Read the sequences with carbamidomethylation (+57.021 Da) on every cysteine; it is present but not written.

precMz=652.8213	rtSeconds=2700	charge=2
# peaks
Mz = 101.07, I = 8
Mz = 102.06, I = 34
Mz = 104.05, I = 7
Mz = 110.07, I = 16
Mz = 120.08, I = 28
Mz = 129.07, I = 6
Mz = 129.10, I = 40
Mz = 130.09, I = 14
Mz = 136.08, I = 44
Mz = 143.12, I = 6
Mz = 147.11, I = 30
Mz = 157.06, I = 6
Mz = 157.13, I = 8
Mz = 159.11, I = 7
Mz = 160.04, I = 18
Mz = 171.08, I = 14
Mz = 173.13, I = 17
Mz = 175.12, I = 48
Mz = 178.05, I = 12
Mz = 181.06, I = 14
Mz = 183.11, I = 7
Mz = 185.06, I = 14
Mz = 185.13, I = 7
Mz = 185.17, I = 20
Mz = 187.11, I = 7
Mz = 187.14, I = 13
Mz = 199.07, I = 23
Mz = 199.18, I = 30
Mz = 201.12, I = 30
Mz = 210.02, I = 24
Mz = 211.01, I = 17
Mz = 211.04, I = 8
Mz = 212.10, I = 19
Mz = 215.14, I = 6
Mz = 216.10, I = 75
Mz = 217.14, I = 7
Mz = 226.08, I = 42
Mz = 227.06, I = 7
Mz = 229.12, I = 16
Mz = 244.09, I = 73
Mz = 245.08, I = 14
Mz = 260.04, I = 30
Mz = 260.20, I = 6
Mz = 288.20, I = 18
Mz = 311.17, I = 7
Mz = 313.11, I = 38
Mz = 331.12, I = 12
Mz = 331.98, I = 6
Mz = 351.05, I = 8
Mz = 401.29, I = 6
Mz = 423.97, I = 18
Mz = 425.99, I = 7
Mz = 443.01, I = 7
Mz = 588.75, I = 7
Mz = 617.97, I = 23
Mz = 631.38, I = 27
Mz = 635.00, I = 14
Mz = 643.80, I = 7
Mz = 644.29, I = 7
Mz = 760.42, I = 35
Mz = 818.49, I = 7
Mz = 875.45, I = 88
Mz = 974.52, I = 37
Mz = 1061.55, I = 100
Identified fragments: 102.06 (imm E), 159.11 (SV-CO internal), 175.12 (y1), 187.11 (SV internal), 216.10 (a2), 226.08 (b2-H2O), 227.06 (b2-NH3), 244.09 (b2), 245.08 (DE internal), 288.20 (y2), 313.11 (b3-H2O), 331.12 (b3), 401.29 (y3), 631.38 (y5), 760.42 (y6), 875.45 (y7), 974.52 (y8), 1061.55 (y9)
Putative peptide: NESVDETEILR
Probability: 0.99
Molecular formula: C53H89N15O23; Calculated monoisotopic mass: 1303.6256 Da; Matched intensity: 49%; Bond coverage: 8 of 10; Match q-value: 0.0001; Measured neutral mass: 1303.628 Da

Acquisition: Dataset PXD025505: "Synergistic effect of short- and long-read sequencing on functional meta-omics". The sample: organism: human gut metagenome; material: feces; clinical group: healthy; extract: protein fraction from sequential DNA/RNA/protein extraction, in-gel tryptic digest. The proteins were cleaved with trypsin. The instrument used was Q Exactive HF.